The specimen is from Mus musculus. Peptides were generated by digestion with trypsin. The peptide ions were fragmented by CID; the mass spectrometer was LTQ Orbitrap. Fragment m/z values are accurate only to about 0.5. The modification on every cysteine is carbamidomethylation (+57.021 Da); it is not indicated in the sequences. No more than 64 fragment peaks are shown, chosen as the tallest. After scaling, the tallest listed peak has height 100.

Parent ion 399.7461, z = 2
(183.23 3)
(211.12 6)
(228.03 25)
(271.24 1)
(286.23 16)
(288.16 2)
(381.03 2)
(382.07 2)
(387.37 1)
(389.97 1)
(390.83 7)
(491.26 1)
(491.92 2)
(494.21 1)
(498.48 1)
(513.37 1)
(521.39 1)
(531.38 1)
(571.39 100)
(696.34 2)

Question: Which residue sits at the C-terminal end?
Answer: Arginine, R.

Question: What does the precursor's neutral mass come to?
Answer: The value is 797.478 Da, the product of (m/z − 1.00728) and 2.

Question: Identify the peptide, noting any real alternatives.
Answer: LNPSVLR
Confidence: highly likely, 95%

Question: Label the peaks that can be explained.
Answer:
y5 571.39
y5++ 286.23
b2 228.03
b2-NH3 211.12
prec-H2O++ 390.83